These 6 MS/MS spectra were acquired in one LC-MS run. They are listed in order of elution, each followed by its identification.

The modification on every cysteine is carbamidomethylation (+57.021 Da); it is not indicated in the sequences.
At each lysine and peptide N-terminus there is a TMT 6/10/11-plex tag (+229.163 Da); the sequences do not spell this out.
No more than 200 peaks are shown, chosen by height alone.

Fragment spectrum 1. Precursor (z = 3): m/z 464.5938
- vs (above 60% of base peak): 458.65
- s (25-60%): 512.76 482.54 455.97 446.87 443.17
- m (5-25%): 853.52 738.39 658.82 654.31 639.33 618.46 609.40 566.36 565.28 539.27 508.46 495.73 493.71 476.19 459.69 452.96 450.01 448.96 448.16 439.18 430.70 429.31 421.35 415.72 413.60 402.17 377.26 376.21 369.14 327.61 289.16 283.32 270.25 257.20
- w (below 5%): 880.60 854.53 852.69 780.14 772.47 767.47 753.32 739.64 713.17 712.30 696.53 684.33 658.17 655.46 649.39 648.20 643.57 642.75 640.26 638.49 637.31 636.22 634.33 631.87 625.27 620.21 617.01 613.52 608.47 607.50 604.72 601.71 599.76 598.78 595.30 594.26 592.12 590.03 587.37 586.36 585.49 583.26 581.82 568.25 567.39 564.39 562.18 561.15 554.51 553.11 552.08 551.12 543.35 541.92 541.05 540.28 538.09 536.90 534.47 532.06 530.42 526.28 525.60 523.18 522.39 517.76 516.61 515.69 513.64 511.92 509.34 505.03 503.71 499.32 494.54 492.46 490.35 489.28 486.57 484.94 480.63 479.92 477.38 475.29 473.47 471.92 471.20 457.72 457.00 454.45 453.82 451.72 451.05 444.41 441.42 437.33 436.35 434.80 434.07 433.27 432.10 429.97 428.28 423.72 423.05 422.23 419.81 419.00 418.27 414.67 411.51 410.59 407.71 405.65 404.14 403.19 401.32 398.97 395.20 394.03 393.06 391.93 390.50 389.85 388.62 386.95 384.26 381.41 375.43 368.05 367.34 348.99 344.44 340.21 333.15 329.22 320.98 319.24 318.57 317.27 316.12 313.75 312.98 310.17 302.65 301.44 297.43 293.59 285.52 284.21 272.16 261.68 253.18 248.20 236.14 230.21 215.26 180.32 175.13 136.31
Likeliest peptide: VFYVDHINR
Confidence: 99%
Lower-ranked matches: none found
Modifications: only the fixed ones
Chemical formula: C62[13C]4H99N16[15N]O16
Theoretical neutral mass: 1390.7560 Da
Precursor mass error: +2.5 ppm
Matched intensity: 18%
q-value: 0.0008
Protein: E3 ubiquitin-protein ligase HECW1 (Hecw1, Q8K4P8)
Protein's organism: Mus musculus
Ions assigned: 175.13 [y1], 270.25 [y4^2+], 289.16 [y2], 327.61 [y5^2+], 329.22 [b1], 402.17 [y3], 403.19 [y3 M+1], 476.19 [b2], 477.38 [b2 M+1], 495.73 [b6^2+], 539.27 [y4], 540.28 [y4 M+1], 639.33 [b3], 640.26 [b3 M+1], 654.31 [y5], 655.46 [y5 M+1], 738.39 [b4], 753.32 [y6], 853.52 [b5], 854.53 [b5 M+1]

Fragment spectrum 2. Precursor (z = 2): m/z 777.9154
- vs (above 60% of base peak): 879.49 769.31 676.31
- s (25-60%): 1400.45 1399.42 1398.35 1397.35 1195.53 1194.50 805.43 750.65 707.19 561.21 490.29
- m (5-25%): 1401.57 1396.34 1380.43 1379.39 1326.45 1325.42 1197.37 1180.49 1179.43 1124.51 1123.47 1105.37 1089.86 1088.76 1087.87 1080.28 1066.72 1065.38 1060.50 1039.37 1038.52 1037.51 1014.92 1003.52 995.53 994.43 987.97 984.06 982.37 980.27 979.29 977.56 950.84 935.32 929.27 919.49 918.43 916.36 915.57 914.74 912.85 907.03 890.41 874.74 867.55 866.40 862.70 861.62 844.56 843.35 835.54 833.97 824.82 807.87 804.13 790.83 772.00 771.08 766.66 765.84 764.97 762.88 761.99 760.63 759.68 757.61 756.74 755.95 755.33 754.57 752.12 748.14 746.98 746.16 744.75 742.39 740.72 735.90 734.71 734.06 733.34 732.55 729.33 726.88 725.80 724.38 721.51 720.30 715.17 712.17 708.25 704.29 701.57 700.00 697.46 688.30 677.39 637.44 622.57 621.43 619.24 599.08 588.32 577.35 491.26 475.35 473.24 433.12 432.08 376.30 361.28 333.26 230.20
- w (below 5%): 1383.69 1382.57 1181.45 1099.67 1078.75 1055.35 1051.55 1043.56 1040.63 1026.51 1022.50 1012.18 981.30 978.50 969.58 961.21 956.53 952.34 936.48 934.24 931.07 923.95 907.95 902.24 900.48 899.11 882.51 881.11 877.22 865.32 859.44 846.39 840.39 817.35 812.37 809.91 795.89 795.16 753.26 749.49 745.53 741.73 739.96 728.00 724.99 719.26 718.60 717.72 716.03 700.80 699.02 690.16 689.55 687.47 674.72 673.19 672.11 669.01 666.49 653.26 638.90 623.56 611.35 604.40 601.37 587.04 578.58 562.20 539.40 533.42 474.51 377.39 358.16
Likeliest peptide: MAEDELFNK
Confidence: 99%
Lower-ranked matches: none found
Modifications: only the fixed ones
Chemical formula: C63[13C]8H113N13[15N]2O21S
Theoretical neutral mass: 1553.8165 Da
Precursor mass error: -0.2 ppm
Matched intensity: 36%
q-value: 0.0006
Protein: Nuclear pore complex protein Nup107 (Nup107, Q8BH74)
Protein's organism: Mus musculus
Ions assigned: 333.26 [a1], 361.28 [b1], 376.30 [y1], 377.39 [y1 M+1], 432.08 [b2], 473.24 [y2-NH3], 490.29 [y2], 491.26 [y2 M+1], 561.21 [b3], 562.20 [b3 M+1], 637.44 [y3], 676.31 [b4], 677.39 [b4 M+1], 750.65 [y4], 769.31 [precursor-H2O^2+], 805.43 [b5], 879.49 [y5], 900.48 [b6-H2O], 918.43 [b6], 919.49 [b6 M+1], 994.43 [y6], 995.53 [y6 M+1], 1065.38 [b7], 1123.47 [y7], 1124.51 [y7 M+1], 1179.43 [b8], 1180.49 [b8 M+1], 1194.50 [y8], 1195.53 [y8 M+1]

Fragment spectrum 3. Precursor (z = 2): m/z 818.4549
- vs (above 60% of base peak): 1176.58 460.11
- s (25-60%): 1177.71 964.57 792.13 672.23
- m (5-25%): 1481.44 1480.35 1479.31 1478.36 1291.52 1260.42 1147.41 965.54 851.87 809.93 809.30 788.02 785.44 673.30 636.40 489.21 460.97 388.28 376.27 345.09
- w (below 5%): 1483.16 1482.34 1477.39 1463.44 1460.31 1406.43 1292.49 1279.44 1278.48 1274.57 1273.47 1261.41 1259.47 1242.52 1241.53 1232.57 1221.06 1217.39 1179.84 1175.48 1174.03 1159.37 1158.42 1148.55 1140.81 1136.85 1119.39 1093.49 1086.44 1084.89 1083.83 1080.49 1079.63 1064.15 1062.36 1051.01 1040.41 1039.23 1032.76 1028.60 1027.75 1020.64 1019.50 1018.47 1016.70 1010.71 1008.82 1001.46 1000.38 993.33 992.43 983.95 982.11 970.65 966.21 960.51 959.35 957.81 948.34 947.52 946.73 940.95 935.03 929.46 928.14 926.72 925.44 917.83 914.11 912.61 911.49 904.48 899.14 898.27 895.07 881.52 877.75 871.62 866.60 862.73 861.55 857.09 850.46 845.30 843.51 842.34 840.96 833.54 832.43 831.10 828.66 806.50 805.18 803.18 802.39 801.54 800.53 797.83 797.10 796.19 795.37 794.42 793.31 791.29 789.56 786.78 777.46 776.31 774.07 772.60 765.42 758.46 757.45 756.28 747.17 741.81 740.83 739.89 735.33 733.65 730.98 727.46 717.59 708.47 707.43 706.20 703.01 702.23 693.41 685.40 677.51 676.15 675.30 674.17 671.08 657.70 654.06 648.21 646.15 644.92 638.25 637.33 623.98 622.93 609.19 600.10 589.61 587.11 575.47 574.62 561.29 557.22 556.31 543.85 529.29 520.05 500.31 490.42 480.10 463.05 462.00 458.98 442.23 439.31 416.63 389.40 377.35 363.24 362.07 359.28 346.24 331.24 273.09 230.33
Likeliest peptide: DDPDLGSAFLK
Confidence: 99%
Lower-ranked matches: none found
Modifications: only the fixed ones
Chemical formula: C68[13C]8H120N14[15N]2O23
Theoretical neutral mass: 1634.8921 Da
Precursor mass error: +1.9 ppm
Matched intensity: 61%
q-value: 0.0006
Ions assigned: 345.09 [b1], 359.28 [y1-NH3], 376.27 [y1], 377.35 [y1 M+1], 460.11 [b2], 460.97 [b2 M+1], 489.21 [y2], 636.40 [y3], 637.33 [y3 M+1], 672.23 [b4], 673.30 [b4 M+1], 707.43 [y4], 708.47 [y4 M+1], 785.44 [b5], 794.42 [y5], 795.37 [y5 M+1], 809.30 [precursor-H2O^2+], 842.34 [b6], 964.57 [y7], 965.54 [y7 M+1], 1000.38 [b8], 1001.46 [b8 M+1], 1147.41 [b9], 1148.55 [b9 M+1], 1176.58 [y9], 1177.71 [y9 M+1], 1260.42 [b10], 1261.41 [b10 M+1], 1291.52 [y10], 1292.49 [y10 M+1]

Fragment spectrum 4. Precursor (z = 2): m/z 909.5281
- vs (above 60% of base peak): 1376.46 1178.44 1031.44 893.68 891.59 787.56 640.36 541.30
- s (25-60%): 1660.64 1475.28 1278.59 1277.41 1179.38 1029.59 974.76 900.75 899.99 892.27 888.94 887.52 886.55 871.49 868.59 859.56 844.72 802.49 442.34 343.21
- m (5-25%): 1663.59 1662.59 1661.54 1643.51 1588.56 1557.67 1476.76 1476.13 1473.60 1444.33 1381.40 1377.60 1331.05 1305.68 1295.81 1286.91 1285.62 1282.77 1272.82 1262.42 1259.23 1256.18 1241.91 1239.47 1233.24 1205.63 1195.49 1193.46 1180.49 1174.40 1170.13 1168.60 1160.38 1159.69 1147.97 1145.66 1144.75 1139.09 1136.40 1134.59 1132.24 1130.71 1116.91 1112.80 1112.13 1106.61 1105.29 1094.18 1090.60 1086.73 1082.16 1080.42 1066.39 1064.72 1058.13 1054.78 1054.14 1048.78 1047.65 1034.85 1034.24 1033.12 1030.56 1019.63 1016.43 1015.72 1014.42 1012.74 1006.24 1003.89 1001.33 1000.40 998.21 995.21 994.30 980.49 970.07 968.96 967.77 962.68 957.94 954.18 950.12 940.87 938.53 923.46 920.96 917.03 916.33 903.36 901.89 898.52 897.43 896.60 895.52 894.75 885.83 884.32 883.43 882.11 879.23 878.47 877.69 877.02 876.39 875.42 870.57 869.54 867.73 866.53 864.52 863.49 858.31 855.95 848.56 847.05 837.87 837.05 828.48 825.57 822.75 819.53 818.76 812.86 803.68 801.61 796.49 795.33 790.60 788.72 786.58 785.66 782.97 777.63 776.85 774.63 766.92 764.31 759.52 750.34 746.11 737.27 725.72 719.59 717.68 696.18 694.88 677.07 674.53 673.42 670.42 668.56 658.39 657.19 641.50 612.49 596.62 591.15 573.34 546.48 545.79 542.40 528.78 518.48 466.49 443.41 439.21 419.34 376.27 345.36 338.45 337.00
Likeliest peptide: LVVVFGATGAQGGSVAR
Confidence: 99%
Lower-ranked matches: none found
Modifications: only the fixed ones
Chemical formula: C78[13C]4H137N22[15N]O23
Theoretical neutral mass: 1817.0362 Da
Precursor mass error: +3.0 ppm
Matched intensity: 30%
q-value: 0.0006
Protein: NmrA-like family domain-containing protein 1 (Nmral1, Q8K2T1)
Protein's organism: Mus musculus
Ions assigned: 343.21 [b1], 442.34 [b2], 443.41 [b2 M+1], 541.30 [b3], 542.40 [b3 M+1], 640.36 [b4], 641.50 [b4 M+1], 759.52 [a5], 787.56 [b5], 788.72 [b5 M+1], 802.49 [y9], 844.72 [b6], 897.43 [b7-H2O], 900.75 [precursor-H2O^2+], 903.36 [y10], 974.76 [y11], 1016.43 [b8], 1031.44 [y12], 1144.75 [b10], 1178.44 [y13], 1179.38 [y13 M+1], 1272.82 [b11], 1277.41 [y14], 1278.59 [y14 M+1], 1376.46 [y15], 1377.60 [y15 M+1]

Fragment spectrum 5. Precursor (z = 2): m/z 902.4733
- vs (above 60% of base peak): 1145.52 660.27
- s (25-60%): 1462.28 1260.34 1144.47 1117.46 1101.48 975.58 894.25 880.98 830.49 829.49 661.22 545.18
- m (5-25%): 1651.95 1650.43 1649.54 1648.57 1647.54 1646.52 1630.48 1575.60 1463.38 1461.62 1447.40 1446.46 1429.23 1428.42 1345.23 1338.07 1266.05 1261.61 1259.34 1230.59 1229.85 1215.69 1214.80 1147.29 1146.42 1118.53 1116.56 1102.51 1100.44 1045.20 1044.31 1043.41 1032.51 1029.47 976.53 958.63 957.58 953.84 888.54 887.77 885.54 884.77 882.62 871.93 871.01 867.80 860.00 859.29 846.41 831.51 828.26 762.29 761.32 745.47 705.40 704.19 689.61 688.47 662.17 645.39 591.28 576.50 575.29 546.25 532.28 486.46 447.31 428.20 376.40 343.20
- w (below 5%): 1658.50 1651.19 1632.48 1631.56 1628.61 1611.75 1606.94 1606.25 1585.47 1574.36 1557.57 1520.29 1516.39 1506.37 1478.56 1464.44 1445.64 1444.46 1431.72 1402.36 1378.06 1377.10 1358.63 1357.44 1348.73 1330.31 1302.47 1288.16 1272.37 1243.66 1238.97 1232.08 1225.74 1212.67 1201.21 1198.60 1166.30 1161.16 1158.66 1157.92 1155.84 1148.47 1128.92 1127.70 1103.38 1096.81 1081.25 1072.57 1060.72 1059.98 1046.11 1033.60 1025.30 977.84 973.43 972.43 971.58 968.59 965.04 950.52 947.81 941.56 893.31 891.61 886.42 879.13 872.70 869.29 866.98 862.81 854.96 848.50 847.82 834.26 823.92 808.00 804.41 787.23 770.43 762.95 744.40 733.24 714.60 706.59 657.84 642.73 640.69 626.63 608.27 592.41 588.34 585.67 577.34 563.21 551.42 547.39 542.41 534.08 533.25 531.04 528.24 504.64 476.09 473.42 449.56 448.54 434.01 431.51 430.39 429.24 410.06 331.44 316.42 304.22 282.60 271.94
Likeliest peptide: ISDDTPLEIMTSPR
Confidence: 99%
Lower-ranked matches: none found
Modifications: only the fixed ones
Chemical formula: C74[13C]4H131N18[15N]O27S
Theoretical neutral mass: 1802.9287 Da
Precursor mass error: +1.9 ppm
Matched intensity: 25%
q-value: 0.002
Protein: BCAS3 microtubule associated cell migration factor (Bcas3, Q8CCN5)
Protein's organism: Mus musculus
Ions assigned: 271.94 [y2], 343.20 [b1], 545.18 [b3], 546.25 [b3 M+1], 591.28 [y5], 592.41 [y5 M+1], 660.27 [b4], 661.22 [b4 M+1], 704.19 [y6], 733.24 [a5], 761.32 [b5], 762.29 [b5 M+1], 894.25 [precursor-NH3^2+], 1043.41 [y9], 1100.44 [b8], 1144.47 [y10], 1259.34 [y11], 1445.64 [b11], 1461.62 [y13], 1611.75 [b13-H2O]

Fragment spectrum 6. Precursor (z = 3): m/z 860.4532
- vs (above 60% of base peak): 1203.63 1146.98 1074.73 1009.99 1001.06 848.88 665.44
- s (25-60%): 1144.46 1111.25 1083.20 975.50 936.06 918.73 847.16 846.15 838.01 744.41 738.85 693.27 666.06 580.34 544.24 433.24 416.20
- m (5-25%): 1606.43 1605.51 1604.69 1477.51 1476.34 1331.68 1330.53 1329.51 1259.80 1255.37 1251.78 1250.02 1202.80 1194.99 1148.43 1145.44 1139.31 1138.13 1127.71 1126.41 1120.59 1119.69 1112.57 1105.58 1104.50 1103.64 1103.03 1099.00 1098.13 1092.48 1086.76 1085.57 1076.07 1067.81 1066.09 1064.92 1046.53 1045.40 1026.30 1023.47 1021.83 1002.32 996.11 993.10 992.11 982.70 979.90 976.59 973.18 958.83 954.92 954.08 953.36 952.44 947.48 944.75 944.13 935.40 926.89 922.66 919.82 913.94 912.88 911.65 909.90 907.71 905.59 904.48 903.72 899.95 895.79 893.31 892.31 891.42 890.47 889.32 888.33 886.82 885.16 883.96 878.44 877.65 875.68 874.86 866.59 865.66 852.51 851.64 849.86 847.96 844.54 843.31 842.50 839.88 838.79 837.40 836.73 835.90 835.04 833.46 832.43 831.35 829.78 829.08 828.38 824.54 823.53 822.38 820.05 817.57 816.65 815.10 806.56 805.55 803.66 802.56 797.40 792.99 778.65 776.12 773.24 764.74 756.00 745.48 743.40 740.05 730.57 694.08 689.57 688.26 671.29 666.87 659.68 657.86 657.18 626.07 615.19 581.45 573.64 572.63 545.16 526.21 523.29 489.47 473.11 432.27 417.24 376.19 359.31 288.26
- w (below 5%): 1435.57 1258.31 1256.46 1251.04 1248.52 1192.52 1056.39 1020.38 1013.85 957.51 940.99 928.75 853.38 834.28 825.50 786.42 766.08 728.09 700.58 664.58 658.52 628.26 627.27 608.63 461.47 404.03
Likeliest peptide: IQTQMDVVNAFQSGSSIQGALR
Confidence: 90%
Lower-ranked matches: none found
Modifications: only the fixed ones
Chemical formula: C107[13C]4H184N31[15N]O36S
Theoretical neutral mass: 2578.3376 Da
Precursor mass error: +0.1 ppm
Matched intensity: 21%
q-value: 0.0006
Ions assigned: 288.26 [y2], 416.20 [y4], 417.24 [y4 M+1], 526.21 [y5-H2O], 544.24 [y5], 626.07 [y12^2+], 665.44 [b10^2+], 738.85 [b11^2+], 744.41 [y7], 745.48 [y7 M+1], 831.35 [y8 or b5], 837.40 [b13-H2O^2+], 846.15 [b13^2+], 874.86 [y17^2+ or b14^2+], 888.33 [y9], 918.73 [b15^2+], 957.51 [y10-H2O], 975.50 [y10], 976.59 [y10 M+1], 1103.64 [y11], 1111.25 [b19^2+], 1146.98 [b20^2+], 1604.69 [b12], 1605.51 [b12 M+1]

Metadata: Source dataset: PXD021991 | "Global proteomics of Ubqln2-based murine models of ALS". Organisms in this study: Homo sapiens and Mus musculus. Recorded for this sample: material: hippocampus; tmt channels: Ubqln2 knockout and wild type littermates mixed; method: TMT10-plex SPS-MS3, Orbitrap Fusion; fraction: 2. Cleavage enzyme: trypsin. Fragmentation | CID. Expect fragment mass errors of up to 0.5 m/z.